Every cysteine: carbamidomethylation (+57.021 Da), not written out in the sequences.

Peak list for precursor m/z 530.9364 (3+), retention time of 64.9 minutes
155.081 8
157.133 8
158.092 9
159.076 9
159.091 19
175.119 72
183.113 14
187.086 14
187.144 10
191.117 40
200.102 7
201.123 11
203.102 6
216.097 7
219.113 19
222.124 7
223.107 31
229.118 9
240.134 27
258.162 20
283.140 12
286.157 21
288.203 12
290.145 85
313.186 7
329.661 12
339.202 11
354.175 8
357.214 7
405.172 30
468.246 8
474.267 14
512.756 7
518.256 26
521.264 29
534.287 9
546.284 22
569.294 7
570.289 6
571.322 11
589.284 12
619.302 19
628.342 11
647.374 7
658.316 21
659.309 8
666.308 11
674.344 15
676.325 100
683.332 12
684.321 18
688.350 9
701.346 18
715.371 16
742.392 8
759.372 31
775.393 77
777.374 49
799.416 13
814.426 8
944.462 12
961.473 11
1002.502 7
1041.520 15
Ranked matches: {"EKVETNLTGTLDDR": "high, 99%"}
Modified residues: none; Chemical formula: C65H111N19O27; Calculated mass: 1589.7897 Da; Intensity explained: 48%; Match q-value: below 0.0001; Neutral mass: 1589.787 Da
Ions assigned:
  175.12 y1
  290.15 y2
  405.17 y3
  518.26 y4
  619.30 y5
  676.33 y6
  777.37 y7
  357.21 b3
  701.35 b6
  814.43 b7
  158.09 y1-NH3
  658.32 y6-H2O
  329.66 y6-H2O++
  240.13 b2-H2O
  339.20 b3-H2O
  468.25 b4-H2O
  569.29 b5-H2O
  683.33 b6-H2O
  684.32 b6-NH3
  159.08 int(TG)
  201.12 int(VE-CO)
  216.10 int(TN)
  229.12 int(VE)
Probably mixed in: VWTQEELR [z=2] - y2 288.20, y4 546.28, y5 674.34, y6 775.39, y7 961.47

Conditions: Species in the dataset: Alteromonas macleodii and Ruegeria pomeroyi DSS-3. Conditions of this sample: strain: DSS-3; material: cells; medium: acetate. The peptides come from proteins digested with trypsin. Measurements were performed with Orbitrap Fusion as the instrument.